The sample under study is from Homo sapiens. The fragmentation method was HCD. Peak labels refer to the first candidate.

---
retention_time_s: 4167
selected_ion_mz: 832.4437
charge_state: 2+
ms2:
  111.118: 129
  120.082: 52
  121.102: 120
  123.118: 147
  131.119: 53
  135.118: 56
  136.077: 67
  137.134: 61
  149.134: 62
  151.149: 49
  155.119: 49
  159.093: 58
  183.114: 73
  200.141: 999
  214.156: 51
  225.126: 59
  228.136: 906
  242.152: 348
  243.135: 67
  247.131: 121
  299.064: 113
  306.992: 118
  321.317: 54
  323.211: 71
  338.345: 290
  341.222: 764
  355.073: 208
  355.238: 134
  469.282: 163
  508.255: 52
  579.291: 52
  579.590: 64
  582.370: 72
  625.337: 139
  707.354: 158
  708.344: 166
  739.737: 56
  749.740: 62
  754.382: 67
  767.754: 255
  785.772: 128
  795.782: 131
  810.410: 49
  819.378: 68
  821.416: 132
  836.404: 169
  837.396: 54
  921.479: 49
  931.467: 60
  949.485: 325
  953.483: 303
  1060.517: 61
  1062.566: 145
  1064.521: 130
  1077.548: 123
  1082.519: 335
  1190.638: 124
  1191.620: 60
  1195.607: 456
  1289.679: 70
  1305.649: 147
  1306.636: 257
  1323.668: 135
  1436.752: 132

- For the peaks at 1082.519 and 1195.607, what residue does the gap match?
  A residue mass of 113.084, that of leucine or isoleucine (L/I), matches the observed gap of 113.088.

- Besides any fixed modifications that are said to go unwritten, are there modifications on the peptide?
  No, there is none to report.

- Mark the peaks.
  247.131 is y2 +LD, 625.337 is y5 +HLQ, 754.382 is y6 +E, 953.483 is y8 +AQ, 1082.519 is y9 +E, 1195.607 is y10 +L, 1323.668 is y11 +Q, 1436.752 is y12 +L, 228.136 is b2 +NL, 341.222 is b3 +L, 469.282 is b4 +Q, 582.370 is b5 +L, 1064.521 is y9-H2O, 1305.649 is y11-H2O, 1306.636 is y11-NH3, 323.211 is b3-H2O, 200.141 is a2, 214.156 is internal LQ-CO, 225.126 is internal LE-H2O, 242.152 is internal LQ, 243.135 is internal LE, 355.238 is internal LLQ, 508.255 is internal QEHL

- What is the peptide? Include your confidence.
  NLLQLEAQEHLQLD
Confidence in the match: very high, 99%

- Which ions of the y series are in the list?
  y2, y5, y6, y8, y9, y10, y11 and y12.

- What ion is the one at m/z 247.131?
  The ion y2 gives the peak at m/z 247.131; it corresponds to the last 2 residues (LD), charge 1+.

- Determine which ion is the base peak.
  The signal at m/z 200.141 corresponds to a2, namely the first 2 residues (NL), charge 1+, minus CO.

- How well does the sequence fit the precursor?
  Calculation gives m/z 832.4361, hence an error of +9.1 ppm.